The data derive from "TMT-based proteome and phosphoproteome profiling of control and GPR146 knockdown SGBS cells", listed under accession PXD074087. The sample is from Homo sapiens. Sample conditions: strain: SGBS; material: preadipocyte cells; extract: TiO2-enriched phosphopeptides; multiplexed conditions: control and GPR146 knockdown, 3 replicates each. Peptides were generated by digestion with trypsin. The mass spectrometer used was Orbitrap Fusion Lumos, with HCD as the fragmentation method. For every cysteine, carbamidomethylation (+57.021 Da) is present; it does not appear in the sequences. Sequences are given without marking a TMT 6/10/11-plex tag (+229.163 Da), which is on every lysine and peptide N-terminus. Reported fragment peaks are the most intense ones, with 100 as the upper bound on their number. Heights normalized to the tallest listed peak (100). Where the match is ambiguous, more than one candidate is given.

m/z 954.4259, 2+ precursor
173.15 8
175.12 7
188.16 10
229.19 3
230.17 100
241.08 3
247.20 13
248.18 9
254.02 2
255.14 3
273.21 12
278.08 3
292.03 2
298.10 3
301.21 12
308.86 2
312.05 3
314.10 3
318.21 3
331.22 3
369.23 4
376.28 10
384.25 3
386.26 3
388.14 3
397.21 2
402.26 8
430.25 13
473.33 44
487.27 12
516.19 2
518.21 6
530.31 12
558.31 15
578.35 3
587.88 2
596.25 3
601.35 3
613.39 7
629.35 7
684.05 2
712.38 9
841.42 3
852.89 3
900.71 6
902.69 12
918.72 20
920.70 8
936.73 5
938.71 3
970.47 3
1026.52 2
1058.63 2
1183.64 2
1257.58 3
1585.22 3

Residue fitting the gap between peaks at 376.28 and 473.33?
They sit 97.05 apart, and that matches proline (P) (residue mass 97.05).

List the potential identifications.
- AEGAAT[+79.9663]EEEGT[+79.9663]PK [99%]

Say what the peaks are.
y1 at 376.28; y2 at 473.33; b1 at 301.21; b2 at 430.25; b3 at 487.27; b4 at 558.31; b5 at 629.35; y4-H3PO4 at 613.39; b6-H3PO4 at 712.38; b7-H3PO4 at 841.42; b8-H3PO4 at 970.47; a1 at 273.21; a2 at 402.26; a4 at 530.31; a5 at 601.35; int(EEE) at 388.14; intact tag at 230.17